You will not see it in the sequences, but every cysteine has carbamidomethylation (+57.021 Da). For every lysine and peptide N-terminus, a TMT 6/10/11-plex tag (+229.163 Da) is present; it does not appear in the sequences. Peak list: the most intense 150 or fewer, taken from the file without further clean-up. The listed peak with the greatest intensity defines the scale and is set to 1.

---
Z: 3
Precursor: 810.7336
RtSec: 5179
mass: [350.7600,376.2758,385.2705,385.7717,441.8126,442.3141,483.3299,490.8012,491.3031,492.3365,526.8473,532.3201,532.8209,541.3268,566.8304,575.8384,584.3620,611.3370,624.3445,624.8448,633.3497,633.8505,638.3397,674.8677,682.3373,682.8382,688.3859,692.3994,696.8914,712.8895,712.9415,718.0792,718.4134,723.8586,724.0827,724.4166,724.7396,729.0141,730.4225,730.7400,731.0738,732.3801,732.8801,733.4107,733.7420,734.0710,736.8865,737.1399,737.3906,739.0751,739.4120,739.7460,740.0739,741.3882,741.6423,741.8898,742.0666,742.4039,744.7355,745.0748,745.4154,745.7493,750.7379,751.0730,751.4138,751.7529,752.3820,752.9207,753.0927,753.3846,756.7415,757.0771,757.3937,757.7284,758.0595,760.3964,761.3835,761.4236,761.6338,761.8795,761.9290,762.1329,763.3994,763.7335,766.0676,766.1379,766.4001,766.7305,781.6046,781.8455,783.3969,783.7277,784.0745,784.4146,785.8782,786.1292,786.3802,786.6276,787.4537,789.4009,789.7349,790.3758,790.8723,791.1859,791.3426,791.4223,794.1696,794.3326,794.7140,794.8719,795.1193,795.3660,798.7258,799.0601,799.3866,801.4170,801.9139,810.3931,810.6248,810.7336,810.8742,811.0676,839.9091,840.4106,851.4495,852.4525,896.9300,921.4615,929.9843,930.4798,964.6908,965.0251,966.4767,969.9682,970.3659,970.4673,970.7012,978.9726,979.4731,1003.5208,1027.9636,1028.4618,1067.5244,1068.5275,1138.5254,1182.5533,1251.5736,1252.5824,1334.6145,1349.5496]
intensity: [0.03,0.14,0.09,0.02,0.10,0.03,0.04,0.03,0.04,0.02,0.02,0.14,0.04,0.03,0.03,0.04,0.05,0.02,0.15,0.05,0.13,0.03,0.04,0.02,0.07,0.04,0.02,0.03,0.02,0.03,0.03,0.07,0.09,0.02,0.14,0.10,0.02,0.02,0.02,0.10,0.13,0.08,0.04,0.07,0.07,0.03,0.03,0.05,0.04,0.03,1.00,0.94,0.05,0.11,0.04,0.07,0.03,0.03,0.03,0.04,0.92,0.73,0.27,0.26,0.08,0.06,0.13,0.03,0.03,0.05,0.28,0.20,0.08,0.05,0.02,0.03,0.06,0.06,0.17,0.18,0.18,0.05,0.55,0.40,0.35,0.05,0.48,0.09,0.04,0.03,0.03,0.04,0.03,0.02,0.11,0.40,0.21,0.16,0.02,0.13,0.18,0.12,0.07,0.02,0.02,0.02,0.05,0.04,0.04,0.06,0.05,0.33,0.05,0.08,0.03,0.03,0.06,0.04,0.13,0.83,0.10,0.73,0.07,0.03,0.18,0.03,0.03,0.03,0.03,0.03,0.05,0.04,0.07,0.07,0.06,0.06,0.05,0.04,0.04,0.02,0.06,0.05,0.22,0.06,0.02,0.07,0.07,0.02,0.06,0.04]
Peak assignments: y1 +K (376.2758), y2 +D (491.3031), y3 +M(ox) (638.3397), y4 +N (752.3820), y5 +V (851.4495), y6 +D (966.4767), y7 +T (1067.5244), y8 +D (1182.5533), y9 +S(ph) (1349.5496), b2++ +KL (350.7600), b4++ +S(ph)L (490.8012), b5++ +T (541.3268), b7++ +S(ph)D (682.3373), b9++ +TD (790.3758), b10++ +V (839.9091), b11++ +N (896.9300), b13++ +M(ox)D (1027.9636), y4-CH4SO (688.3859), y5-CH4SO (787.4537), y7-CH4SO (1003.5208), y9-H3PO4 (1251.5736), b3-H3PO4++ (385.2705), b4-H3PO4++ (441.8126), b5-H3PO4++ (492.3365), b5-H2O++ (532.3201), b6-H3PO4++ (575.8384), b7-H3PO4++ (633.3497), b8-H2O++ (723.8586), b9-H3PO4++ (741.3882), b12-H3PO4++ (921.4615), b13-H3PO4++ (978.9726), precursor-CH4SO+++ (789.4009), precursor+++ (810.7336), b3-H3PO4++ isotope (385.7717), b4-H3PO4++ isotope (442.3141), b5-H2O++ isotope (532.8209), b7-H3PO4++ isotope (633.8505), b7++ isotope (682.8382), b9-H3PO4++ isotope (741.8898), y4 isotope (753.3846), precursor-CH4SO+++ isotope (789.7349), b9++ isotope (790.8723), precursor+++ isotope (811.0676), b10++ isotope (840.4106), y5 isotope (852.4525), b13-H3PO4++ isotope (979.4731), b13++ isotope (1028.4618), y7 isotope (1068.5275), y9-H3PO4 isotope (1252.5824)
Top hit: KLS(ph)LTS(ph)DTDVNM(ox)DK [98%]
Modifications: phosphorylation on S3, phosphorylation on S6 and oxidation on M12
Mass error: +0.8 ppm
Intensity explained: 28%
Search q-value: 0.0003
From protein: Intron-binding protein aquarius, putative (PF3D7_1352700, Q8IDH3)
Protein positions: 812-825
Observed mass: 2429.179 Da

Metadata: The origin of the sample is Plasmodium falciparum 3D7. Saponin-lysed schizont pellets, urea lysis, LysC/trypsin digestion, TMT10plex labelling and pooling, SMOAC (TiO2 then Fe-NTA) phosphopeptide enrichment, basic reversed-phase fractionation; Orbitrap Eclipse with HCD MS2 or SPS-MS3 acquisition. Sample details: strain: 3D7 DiCre PP7-HA:loxP; material: schizonts (saponin-lysed parasite pellet); medium: RPMI 1640 with Albumax II in human erythrocytes; extract: SMOAC phosphopeptide enrichment, basic reversed-phase fractionation; tmt channels: vehicle (DMSO) vs rapamycin-induced PP7 disruption, 5 each; fraction: fraction 4. Proteins were cut into peptides with trypsin. Fragmentation was carried out by CID, with Orbitrap Eclipse as the instrument.